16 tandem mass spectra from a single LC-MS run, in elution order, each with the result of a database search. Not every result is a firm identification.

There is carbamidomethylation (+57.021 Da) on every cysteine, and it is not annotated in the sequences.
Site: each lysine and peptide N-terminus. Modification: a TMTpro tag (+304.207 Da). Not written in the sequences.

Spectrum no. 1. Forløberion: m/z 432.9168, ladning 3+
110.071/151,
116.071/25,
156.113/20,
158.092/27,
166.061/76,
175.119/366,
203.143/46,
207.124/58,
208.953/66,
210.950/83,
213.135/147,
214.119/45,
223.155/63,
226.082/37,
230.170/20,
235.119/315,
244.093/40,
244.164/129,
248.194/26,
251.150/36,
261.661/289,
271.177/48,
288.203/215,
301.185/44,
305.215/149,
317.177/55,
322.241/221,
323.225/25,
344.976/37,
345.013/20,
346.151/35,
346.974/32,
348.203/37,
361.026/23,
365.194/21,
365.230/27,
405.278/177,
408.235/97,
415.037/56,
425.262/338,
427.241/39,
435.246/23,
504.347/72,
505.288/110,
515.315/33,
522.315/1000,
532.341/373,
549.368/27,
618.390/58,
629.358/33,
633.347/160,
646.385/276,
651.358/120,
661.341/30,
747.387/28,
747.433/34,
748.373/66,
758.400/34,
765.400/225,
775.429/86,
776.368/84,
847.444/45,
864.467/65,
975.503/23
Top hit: QVNEPHIR
Confidence in the match: 0.99
Peak assignments:
175.12  y1
288.20  y2
425.26  y3
213.14  y3^2
522.32  y4
261.66  y4^2
651.36  y5
765.40  y6
864.47  y7
532.34  b2
646.39  b3
775.43  b4
158.09  y1-17
271.18  y2-17
408.24  y3-17
505.29  y4-17
633.35  y5-18
317.18  y5-18^2
747.39  y6-18
748.37  y6-17
847.44  y7-17
515.32  b2-17
629.36  b3-17
758.40  b4-17
405.28  a1
504.35  a2
618.39  a3
747.43  a4
427.24  parent-17^3
207.12  internal PH-28
214.12  internal VN
223.16  internal HI-28
226.08  internal NE-18
235.12  internal PH
244.09  internal NE
251.15  internal HI
348.20  internal PHI
110.07  Imm-H
305.22  tag ion

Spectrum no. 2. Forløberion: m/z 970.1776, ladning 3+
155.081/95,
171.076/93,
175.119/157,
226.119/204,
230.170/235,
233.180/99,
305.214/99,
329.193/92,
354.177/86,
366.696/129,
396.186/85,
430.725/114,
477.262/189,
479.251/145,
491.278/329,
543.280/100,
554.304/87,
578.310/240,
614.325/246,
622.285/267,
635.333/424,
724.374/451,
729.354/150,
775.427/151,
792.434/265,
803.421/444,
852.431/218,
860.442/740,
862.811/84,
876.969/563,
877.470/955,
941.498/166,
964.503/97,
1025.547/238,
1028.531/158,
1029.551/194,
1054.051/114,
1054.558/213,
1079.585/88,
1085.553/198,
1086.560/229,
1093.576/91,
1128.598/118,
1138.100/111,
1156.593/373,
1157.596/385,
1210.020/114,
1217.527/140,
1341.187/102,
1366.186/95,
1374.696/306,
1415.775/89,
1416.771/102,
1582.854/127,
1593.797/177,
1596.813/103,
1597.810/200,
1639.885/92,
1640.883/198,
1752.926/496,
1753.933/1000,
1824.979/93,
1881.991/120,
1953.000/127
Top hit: GDASPGAPPRLGELWVTDPTPDSLR
Confidence in the match: 0.50
Peak assignments:
175.12  y1
477.26  b2
635.33  b4
860.44  b7
1054.56  b9
1128.60  y21-18^2
1054.05  b18-17^2
964.50  parent-17^3
305.21  tag ion

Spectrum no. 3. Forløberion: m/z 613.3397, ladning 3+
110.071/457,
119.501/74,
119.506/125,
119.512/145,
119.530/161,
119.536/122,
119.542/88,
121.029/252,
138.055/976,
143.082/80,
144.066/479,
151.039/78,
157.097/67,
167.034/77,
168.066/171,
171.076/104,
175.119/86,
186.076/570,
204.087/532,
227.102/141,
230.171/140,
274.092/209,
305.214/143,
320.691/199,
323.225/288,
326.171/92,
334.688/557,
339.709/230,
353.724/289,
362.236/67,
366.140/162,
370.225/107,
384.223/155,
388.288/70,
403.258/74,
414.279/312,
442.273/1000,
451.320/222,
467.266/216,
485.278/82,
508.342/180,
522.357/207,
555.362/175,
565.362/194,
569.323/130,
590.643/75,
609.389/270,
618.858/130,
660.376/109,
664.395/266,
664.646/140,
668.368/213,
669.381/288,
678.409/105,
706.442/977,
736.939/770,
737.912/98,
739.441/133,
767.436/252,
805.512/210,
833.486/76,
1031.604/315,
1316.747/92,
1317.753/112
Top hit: HNFDPRVCGK
Confidence in the match: 0.35
Peak assignments:
451.32  y1
508.34  y2
668.37  y3
334.69  y3^2
767.44  y4
384.22  y4^2
442.27  b1
326.17  y3-17^2
414.28  a1
110.07  Imm-H
305.21  tag ion

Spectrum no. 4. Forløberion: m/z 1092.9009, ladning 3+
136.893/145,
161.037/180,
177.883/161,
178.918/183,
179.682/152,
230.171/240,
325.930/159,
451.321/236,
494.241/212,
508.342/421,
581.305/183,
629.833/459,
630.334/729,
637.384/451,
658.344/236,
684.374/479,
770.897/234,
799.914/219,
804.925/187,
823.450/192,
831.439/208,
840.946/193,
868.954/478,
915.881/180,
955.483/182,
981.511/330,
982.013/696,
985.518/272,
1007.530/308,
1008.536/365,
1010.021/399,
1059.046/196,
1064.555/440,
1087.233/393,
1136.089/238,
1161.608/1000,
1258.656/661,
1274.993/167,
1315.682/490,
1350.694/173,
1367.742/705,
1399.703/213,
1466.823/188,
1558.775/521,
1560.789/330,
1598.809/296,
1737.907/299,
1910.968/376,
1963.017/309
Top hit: GESGNKGEPGSAGPQGPPGPSGEEGK
Confidence in the match: 0.90
Peak assignments:
451.32  y1
508.34  y2
637.38  y3
823.45  y5
1007.53  y7
1064.56  y8
1161.61  y9
581.31  y9^2
1258.66  y10
629.83  y10^2
1315.68  y11
658.34  y11^2
770.90  y13^2
955.48  y18^2
1367.74  b8
684.37  b8^2
804.93  b11^2
868.95  b13^2
981.51  b15^2
1010.02  b16^2
831.44  b12-18^2
1087.23  parent-17^3
982.01  b15^2 M+1
1008.54  y7 M+1

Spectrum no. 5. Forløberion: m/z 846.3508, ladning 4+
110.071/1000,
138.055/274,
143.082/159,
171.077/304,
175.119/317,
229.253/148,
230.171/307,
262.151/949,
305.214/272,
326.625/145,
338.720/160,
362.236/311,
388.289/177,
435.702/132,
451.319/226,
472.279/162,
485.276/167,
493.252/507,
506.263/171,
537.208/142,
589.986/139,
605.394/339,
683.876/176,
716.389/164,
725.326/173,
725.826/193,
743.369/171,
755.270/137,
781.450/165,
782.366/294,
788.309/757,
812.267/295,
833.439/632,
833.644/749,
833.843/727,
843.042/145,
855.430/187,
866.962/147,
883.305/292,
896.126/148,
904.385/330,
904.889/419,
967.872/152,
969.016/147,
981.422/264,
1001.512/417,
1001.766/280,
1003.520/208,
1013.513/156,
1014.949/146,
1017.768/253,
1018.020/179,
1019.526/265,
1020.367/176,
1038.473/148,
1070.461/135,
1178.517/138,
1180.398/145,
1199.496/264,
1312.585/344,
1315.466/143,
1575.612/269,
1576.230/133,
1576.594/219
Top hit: TCSECQELHWGDPGLQCHACDCDSR
Confidence in the match: 0.99
Peak assignments:
175.12  y1
262.15  y2
537.21  y4
326.63  y5^2
812.27  y6
883.31  y7
1020.37  y8
1180.40  y9
1575.61  y13
788.31  y13^2
782.37  b4
1070.46  b6
1199.50  b7
1312.59  b8
725.33  b9^2
904.39  b12^2
981.42  b14^2
110.07  Imm-H
305.21  tag ion
725.83  b9^2 M+1
904.89  b12^2 M+1

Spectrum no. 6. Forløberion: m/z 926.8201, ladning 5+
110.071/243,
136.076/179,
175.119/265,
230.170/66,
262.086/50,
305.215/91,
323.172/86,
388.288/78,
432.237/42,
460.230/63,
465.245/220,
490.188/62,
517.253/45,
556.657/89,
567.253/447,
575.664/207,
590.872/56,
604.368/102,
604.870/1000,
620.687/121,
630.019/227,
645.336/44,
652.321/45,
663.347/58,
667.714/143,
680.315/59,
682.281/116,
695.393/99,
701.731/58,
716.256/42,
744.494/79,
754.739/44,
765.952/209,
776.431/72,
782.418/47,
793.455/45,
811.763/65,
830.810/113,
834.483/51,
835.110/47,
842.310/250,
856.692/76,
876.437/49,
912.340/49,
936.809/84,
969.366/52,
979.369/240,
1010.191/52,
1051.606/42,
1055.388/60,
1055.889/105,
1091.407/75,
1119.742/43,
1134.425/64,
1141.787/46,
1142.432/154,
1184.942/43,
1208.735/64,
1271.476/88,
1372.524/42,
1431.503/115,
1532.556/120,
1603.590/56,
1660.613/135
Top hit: CPTLKPPQHGYLTCTSAGDNYGATCEYHCDGGYDR
Confidence in the match: 0.99
Peak assignments:
175.12  y1
567.25  y5
682.28  y6
842.31  y7
979.37  y8
490.19  y8^2
1142.43  y9
1271.48  y10
1431.50  y11
716.26  y11^2
1532.56  y12
1603.59  y13
1660.61  y14
830.81  y14^2
912.34  y15^2
969.37  y16^2
1055.39  y18^2
1134.43  y20^2
1184.94  y21^2
465.25  b1
663.35  b3
776.43  b4
1208.74  b5
604.87  b5^2
765.95  b8^2
834.48  b9^2
556.66  b9^3
575.66  b10^3
630.02  b11^3
667.71  b12^3
754.74  b14^3
645.34  b3-18
262.09  internal TC
323.17  internal PPQ
460.23  internal PPQH
517.25  internal PPQHG
680.32  internal PPQHGY
744.49  internal PTLK
110.07  Imm-H
136.08  Imm-Y
305.22  tag ion
1055.89  y18^2 M+1

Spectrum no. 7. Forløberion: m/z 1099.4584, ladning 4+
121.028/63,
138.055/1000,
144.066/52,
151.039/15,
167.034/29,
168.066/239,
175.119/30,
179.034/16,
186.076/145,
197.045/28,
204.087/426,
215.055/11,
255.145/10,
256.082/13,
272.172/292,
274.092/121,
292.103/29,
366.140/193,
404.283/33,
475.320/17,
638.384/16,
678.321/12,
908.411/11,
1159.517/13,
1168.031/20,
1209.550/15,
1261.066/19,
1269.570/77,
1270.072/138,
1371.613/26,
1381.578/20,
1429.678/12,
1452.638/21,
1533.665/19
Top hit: none found

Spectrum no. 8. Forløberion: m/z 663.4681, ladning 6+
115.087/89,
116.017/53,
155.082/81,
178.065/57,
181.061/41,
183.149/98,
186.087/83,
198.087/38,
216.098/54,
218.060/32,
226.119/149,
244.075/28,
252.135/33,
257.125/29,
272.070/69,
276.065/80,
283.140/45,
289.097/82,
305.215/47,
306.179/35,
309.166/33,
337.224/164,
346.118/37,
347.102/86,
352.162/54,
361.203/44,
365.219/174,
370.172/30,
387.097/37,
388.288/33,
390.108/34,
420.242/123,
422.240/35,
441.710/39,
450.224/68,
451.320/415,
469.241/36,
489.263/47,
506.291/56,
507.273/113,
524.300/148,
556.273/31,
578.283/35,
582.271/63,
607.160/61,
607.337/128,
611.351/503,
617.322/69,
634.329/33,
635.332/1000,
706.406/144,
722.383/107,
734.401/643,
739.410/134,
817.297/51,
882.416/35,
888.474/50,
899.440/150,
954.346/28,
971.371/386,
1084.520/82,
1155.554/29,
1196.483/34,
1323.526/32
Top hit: DSQVPGPIGCNCDPQGSVSSQCDAAGQCQCK
Confidence in the match: 0.90
Peak assignments:
451.32  y1
611.35  y2
306.18  y2^2
739.41  y3
899.44  y4
450.22  y4^2
1084.52  y6
1155.55  y7
578.28  y7^2
420.24  b1
507.27  b2
635.33  b3
734.40  b4
888.47  b6
722.38  y3-17
882.42  y4-17
441.71  y4-17^2
489.26  b2-18
617.32  b3-18
607.34  a3
706.41  a4
155.08  internal PG
186.09  internal QG
198.09  internal SQ-18
216.10  internal SQ
218.06  internal GC
226.12  internal PQ
252.14  internal PGP
257.13  internal AGQ
276.07  internal CD
283.14  internal PQG
289.10  internal QC
346.12  internal GQC
347.10  internal CDA
365.22  internal PGPI
370.17  internal PQGS
390.11  internal NCD
422.24  internal PGPIG
469.24  internal PQGSV
556.27  internal PQGSVS
582.27  internal PGPIGC
305.22  tag ion

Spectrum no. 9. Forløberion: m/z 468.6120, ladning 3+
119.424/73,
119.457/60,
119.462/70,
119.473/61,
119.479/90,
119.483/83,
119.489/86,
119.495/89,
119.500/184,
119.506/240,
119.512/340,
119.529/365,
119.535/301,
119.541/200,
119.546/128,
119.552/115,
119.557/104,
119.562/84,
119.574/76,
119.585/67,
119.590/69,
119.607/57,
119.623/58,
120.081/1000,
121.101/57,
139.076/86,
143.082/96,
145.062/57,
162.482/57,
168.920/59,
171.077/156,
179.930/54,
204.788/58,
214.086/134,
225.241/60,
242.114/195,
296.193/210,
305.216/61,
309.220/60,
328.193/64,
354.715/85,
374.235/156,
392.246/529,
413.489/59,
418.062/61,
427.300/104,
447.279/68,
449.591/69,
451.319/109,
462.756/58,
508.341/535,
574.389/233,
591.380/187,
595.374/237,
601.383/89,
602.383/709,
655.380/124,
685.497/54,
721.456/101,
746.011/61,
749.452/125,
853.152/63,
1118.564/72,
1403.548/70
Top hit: SPLFM[Oxidation]GK
Confidence in the match: 0.70
Peak assignments:
451.32  y1
508.34  y2
655.38  y3
328.19  y3^2
392.25  b1
602.38  b3
749.45  b4
591.38  y3-64
296.19  y3-64^2
574.39  a3
721.46  a4
447.28  parent-64^3
120.08  Imm-F
305.22  tag ion

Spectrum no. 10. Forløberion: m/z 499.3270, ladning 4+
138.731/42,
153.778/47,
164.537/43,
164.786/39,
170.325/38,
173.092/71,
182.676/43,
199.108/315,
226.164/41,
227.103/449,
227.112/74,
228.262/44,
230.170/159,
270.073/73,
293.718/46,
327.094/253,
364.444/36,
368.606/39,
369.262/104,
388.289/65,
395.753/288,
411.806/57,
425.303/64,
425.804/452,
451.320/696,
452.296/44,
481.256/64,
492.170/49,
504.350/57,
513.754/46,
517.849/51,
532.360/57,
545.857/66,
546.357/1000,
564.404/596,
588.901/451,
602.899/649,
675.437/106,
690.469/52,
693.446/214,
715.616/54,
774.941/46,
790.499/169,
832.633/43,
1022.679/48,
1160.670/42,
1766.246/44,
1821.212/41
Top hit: KIPSGLPELK
Confidence in the match: 0.99
Peak assignments:
451.32  y1
226.16  y1^2
564.40  y2
693.45  y3
790.50  y4
395.75  y4^2
452.30  y5^2
369.26  b1^2
425.80  b2^2
517.85  b4^2
546.36  b5^2
602.90  b6^2
675.44  y3-18
199.11  internal PE-28
227.10  internal PE

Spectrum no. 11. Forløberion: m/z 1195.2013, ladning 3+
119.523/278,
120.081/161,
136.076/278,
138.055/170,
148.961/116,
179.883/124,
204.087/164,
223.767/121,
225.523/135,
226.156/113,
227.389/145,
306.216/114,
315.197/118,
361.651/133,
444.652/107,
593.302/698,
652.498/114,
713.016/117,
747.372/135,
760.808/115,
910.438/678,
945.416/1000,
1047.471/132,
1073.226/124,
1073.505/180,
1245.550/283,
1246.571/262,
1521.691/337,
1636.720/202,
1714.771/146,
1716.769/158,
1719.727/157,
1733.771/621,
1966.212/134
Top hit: CQPGYYGDGFQCIPDSTSSLTPCEQQQR
Confidence in the match: 0.90
Peak assignments:
945.42  y7
1246.57  y10
1521.69  y13
1636.72  y14
1733.77  y15
593.30  b2
747.37  b4
910.44  b5
1073.51  b6
1245.55  b8
1719.73  b12-18
120.08  Imm-F
136.08  Imm-Y

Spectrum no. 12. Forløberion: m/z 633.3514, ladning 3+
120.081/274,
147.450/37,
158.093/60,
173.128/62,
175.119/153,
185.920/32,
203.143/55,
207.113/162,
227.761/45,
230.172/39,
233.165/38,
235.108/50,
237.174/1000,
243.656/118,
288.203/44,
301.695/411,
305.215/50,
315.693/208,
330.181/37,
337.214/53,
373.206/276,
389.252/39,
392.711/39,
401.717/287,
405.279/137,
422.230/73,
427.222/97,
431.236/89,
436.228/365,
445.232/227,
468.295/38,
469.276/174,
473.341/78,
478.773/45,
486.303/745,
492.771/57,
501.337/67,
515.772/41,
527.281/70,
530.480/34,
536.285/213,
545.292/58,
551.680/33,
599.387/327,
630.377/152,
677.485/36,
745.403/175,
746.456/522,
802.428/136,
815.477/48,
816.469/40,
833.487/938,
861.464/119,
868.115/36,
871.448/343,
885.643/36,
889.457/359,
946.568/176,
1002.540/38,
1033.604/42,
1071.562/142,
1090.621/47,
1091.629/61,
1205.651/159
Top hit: M[Oxidation]IENGSLSFLPTLR
Confidence in the match: 0.99
Peak assignments:
175.12  y1
288.20  y2
389.25  y3
486.30  y4
243.66  y4^2
599.39  y5
746.46  y6
833.49  y7
946.57  y8
1033.60  y9
1090.62  y10
158.09  y1-17
468.30  y4-18
469.28  y4-17
815.48  y7-18
816.47  y7-17
501.34  b2-64
630.38  b3-64
120.08  Imm-F
305.22  tag ion
1091.63  y10 M+1

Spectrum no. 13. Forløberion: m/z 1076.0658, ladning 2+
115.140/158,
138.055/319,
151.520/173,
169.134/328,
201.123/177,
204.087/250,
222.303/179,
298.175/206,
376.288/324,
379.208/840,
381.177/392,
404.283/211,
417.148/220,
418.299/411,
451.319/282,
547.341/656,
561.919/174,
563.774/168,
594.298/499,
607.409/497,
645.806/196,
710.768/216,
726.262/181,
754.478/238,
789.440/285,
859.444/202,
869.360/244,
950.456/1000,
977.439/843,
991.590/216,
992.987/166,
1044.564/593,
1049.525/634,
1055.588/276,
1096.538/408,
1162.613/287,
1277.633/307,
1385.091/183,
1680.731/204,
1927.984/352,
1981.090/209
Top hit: VGVNDFCPM[Oxidation]GFGVK
Confidence in the match: 0.90
Peak assignments:
451.32  y1
607.41  y3
754.48  y4
1055.59  y7
404.28  b1
789.44  b5
1096.54  b7
991.59  y7-64
376.29  a1

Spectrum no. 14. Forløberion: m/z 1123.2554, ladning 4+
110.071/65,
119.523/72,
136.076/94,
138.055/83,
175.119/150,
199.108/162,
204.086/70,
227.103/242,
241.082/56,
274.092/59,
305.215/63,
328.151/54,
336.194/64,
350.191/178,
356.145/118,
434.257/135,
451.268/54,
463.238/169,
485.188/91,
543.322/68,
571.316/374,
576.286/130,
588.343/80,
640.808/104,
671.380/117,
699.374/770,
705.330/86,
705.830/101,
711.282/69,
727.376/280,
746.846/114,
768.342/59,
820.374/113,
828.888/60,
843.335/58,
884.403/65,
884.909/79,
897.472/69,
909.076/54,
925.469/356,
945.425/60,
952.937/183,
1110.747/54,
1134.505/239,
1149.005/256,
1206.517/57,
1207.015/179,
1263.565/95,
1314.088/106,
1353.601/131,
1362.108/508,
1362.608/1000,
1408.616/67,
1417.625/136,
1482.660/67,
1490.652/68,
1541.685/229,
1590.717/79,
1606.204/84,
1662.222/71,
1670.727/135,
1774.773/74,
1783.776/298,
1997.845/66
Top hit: EHQPEPEEETEQPTLDYNDQIEREDYEDFEYIR
Confidence in the match: 0.99
Peak assignments:
175.12  y1
451.27  y3
727.38  y5
1134.51  y8
952.94  y14^2
1149.01  y17^2
1206.52  y18^2
1362.11  y21^2
1490.65  y23^2
434.26  b1
571.32  b2
699.37  b3
350.19  b3^2
925.47  b5
463.24  b5^2
576.29  b7^2
640.81  b8^2
705.33  b9^2
820.37  b11^2
884.40  b12^2
1353.60  y21-17^2
1417.63  y22-17^2
1774.77  y28-17^2
746.85  b10-18^2
543.32  a2
671.38  a3
897.47  a5
199.11  internal PT
227.10  internal PE
356.15  internal EPE
485.19  internal EPEE
711.28  internal PEPEEE
110.07  Imm-H
136.08  Imm-Y
305.22  tag ion
705.83  b9^2 M+1
884.91  b12^2 M+1
1362.61  y21^2 M+1

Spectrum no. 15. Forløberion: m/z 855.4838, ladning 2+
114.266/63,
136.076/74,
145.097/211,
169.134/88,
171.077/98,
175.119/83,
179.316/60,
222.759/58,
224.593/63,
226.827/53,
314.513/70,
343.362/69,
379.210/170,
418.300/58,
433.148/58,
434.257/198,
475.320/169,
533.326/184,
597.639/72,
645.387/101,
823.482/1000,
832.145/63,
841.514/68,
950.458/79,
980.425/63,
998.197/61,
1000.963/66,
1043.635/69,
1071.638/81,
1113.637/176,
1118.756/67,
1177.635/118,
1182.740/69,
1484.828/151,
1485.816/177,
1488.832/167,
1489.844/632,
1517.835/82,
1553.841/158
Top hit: EVPLNTIIFM[Oxidation]GR
Confidence in the match: 0.90
Peak assignments:
175.12  y1
1177.64  y10
434.26  b1
533.33  b2
1071.64  b7
1113.64  y10-64
1517.84  b11-18
823.48  parent-64^2

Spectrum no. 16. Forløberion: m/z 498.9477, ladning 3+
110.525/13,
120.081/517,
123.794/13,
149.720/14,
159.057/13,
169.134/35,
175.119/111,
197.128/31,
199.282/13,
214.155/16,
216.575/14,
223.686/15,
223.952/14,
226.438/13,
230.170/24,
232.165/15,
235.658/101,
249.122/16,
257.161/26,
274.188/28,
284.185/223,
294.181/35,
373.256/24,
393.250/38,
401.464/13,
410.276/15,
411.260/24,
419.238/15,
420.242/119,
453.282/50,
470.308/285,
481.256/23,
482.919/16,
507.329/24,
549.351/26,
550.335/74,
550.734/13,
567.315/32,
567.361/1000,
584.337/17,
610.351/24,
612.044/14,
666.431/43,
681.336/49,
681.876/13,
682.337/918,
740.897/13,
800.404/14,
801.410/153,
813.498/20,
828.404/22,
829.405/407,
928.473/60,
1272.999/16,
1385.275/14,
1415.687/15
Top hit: DFDFVPPVVR
Confidence in the match: 0.99
Peak assignments:
175.12  y1
274.19  y2
373.26  y3
470.31  y4
235.66  y4^2
567.36  y5
284.19  y5^2
666.43  y6
813.50  y7
420.24  b1
567.32  b2
682.34  b3
829.41  b4
928.47  b5
257.16  y2-17
453.28  y4-17
550.34  y5-17
801.41  a4
169.13  internal VP-28
197.13  internal VP
294.18  internal VPP
393.25  internal VPPV
120.08  Imm-F

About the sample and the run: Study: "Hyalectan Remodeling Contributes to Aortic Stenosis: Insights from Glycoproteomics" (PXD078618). Derived from Homo sapiens. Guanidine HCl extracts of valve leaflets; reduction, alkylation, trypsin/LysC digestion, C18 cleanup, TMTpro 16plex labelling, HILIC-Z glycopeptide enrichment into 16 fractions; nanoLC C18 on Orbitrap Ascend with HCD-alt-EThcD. Experimental condition: material: aortic valve leaflet; extract: guanidine HCl extract, glycopeptide enriched (HILIC-Z); multiplexed groups: control valve, noncalcified and calcified regions of diseased valve, pooled reference. Enzyme used for proteolysis: trypsin. MS2 spectra: HCD, acquired on Orbitrap Ascend.